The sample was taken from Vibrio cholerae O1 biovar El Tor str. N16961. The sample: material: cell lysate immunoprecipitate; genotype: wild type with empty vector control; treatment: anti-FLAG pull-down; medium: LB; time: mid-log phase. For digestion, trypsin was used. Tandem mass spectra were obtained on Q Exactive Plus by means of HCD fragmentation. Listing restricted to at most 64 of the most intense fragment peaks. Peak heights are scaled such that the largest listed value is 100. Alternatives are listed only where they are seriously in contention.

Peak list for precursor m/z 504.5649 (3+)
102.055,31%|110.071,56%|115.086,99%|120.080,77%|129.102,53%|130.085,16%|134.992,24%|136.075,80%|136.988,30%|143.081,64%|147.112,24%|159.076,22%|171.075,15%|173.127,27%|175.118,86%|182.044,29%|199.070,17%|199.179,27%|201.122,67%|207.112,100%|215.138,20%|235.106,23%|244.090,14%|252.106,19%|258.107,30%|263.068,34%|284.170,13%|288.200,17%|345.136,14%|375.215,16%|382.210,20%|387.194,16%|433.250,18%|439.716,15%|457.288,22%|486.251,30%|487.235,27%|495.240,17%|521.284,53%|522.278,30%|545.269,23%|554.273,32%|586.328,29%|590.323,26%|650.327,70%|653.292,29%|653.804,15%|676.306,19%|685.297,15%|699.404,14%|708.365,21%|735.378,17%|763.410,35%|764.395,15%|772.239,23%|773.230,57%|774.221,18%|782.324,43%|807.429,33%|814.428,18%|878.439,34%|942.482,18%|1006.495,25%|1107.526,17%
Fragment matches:
175.118	y1 +R
521.284	y4 +AM(+15.99)K
650.327	y5 +E
763.410	y6 +I
382.210	y6²⁺
878.439	y7 +D
439.716	y7²⁺
1006.495	y9 +GA
554.273	y10²⁺ +T
685.297	y12²⁺ +DM(+15.99)
143.081	b2 +AA
258.107	b3 +D
457.288	y4-CH4SO
586.328	y5-CH4SO
495.240	y9-NH3²⁺
522.278	y10-CH4SO²⁺
545.269	y10-H2O²⁺
676.306	y12-H2O²⁺
115.086	a2
244.090	internal-GAD
345.136	internal-TGAD
102.055	E immonium
Rank 1: AADM(+15.99)TGADIEAM(+15.99)KR
Posterior probability: 99%
Mods: oxidation on M4 and oxidation on M12 | Calculated mass: 1510.6756 Da | Share of listed intensity explained: 38% | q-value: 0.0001 | Taxon: Vibrio cholerae | Observed mass: 1510.673 Da